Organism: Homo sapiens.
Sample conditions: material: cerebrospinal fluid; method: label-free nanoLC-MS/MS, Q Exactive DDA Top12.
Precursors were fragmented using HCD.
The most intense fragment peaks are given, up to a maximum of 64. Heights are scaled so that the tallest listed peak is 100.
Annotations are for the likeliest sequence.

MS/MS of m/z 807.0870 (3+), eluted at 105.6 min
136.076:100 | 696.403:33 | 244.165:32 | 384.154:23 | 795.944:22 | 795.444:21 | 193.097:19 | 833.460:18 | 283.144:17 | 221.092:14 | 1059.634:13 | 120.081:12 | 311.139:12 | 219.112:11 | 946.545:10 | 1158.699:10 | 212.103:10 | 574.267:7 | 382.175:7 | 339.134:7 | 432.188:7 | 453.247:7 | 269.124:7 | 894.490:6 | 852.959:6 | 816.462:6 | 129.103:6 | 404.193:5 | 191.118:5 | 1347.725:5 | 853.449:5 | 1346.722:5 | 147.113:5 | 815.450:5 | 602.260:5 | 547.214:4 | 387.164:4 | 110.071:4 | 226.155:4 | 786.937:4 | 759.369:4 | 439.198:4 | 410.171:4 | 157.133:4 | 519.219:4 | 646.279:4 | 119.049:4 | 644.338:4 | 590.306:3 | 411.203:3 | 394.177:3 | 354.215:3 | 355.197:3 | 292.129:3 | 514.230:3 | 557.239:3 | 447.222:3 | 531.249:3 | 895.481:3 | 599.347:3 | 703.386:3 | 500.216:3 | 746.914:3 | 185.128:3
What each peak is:
110.071	immonium H
120.081	immonium F
129.103	y1-H2O
136.076	immonium Y
147.113	y1
157.133	int(AI-CO)
185.128	int(AI)
191.118	int(FA-CO)
193.097	a2
212.103	int(PN)
219.112	int(FA)
221.092	b2
226.155	y2-H2O
244.165	y2
269.124	int(PNG)
283.144	int(YF-CO)
311.139	int(YF)
354.215	y3-H2O
355.197	y3-NH3
382.175	int(YFA)
384.154	b3
432.188	int(PNGY)
447.222	int(FAID)
453.247	int(PNLQ)
574.267	a5
599.347	y5
602.260	b5
644.338	int(PNGYVL)
696.403	y6
746.914	y13²⁺
786.937	y14-NH3²⁺
795.444	y14²⁺
795.944	y14²⁺ M+1
833.460	y7
852.959	y15²⁺
946.545	y8
1059.634	y9
1158.699	y10
Best hit: GYYFAIDPNGYVLLHPNLQPK
Estimated confidence: 99%
Competing matches: nothing close
Calculated mass: 2418.2372 Da | Explained intensity: 82% | Species: Homo sapiens | Residues the ladder does not order: G1-Y2, F4-A5, N9-Y11, N17-Q19